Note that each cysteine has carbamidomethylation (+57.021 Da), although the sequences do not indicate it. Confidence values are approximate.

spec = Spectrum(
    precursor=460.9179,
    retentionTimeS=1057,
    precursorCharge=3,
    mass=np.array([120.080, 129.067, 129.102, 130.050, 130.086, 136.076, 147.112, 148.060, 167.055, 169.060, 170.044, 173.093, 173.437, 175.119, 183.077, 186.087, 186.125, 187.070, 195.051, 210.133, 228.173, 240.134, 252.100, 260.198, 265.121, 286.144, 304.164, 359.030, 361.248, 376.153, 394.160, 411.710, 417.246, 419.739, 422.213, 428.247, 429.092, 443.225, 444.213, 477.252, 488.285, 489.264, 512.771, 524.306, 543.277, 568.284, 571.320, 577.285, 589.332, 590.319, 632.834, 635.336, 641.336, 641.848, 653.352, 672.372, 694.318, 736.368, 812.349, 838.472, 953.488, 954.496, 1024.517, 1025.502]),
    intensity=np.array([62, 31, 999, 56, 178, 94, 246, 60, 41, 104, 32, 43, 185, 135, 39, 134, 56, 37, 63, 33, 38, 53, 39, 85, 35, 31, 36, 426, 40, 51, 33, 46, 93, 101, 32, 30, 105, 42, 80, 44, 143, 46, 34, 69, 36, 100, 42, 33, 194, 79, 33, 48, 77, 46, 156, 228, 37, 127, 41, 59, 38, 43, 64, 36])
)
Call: VKEADGKEYTIK
Conf.: 0.99
PTMs: none | Molecular formula: C61H101N15O21 | Calculated monoisotopic mass: 1379.7296 Da | Mass error: +1.6 ppm | Backbone bonds with an ion: 10 of 11 | Species: Fusobacterium nucleatum | Measured neutral mass: 1379.732 Da
Identified fragments: 147.112 y1, 260.198 y2, 361.248 y3, 524.306 y4, 653.352 y5, 838.472 y7, 419.739 y7²⁺, 953.488 y8, 477.252 y8²⁺, 1024.517 y9, 512.771 y9²⁺, 577.285 y10²⁺, 641.336 y11²⁺, 228.173 b2, 428.247 b4, 543.277 b5, 129.102 y1-H2O, 130.086 y1-NH3, 635.336 y5-H2O, 568.284 y10-H2O²⁺, 632.834 y11-NH3²⁺, 376.153 int EYT-H2O, 394.160 int EYT, 136.076 Y immonium, 954.496 y8 iso1

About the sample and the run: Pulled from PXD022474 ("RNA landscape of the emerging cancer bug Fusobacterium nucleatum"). Derived from Fusobacterium nucleatum subsp. nucleatum ATCC 23726. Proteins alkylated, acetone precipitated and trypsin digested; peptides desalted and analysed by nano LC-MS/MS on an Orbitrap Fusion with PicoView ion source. The sample: strain: ATCC 23726. Proteolytic enzyme: trypsin. Spectra from Orbitrap Fusion, fragmentation method HCD.